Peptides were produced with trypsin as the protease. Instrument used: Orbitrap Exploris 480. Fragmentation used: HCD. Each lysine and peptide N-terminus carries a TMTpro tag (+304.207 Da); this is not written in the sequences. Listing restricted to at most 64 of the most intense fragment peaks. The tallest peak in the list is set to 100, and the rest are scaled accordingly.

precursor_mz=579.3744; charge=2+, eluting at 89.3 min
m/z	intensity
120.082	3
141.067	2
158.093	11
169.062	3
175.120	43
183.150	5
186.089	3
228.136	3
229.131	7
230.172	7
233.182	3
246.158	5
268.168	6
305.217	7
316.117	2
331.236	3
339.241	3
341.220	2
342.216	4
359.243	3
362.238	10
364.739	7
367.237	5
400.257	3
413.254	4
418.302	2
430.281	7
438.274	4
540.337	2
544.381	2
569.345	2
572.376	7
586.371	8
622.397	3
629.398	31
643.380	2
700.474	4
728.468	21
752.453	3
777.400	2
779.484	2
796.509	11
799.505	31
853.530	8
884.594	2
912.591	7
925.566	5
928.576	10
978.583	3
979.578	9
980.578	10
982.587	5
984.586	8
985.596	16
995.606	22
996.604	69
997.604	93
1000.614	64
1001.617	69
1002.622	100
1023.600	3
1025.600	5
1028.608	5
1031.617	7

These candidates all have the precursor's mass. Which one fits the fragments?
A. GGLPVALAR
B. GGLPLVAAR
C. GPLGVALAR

C; GPLGVALAR.

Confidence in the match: very high
Annotation: 175.120 = y1 | 629.398 = b4 | 799.505 = b6 | 728.468 = b5 | 158.093 = y1-NH3 | 796.509 = y8 | 362.238 = b1 | 586.371 = y6 | 430.281 = y4 | 912.591 = b7 | 572.376 = b3 | 229.131 = y2-NH3 | 305.217 = tag ion | 268.168 = int PLG | 246.158 = y2 | 367.237 = int PLGV | 700.474 = a5 | 438.274 = int PLGVA | 413.254 = y4-NH3 | 342.216 = y3-NH3 | 359.243 = y3 | 228.136 = int GVA | 544.381 = a3 | 341.220 = int LGVA | 569.345 = y6-NH3 | 779.484 = y8-NH3 | 884.594 = a7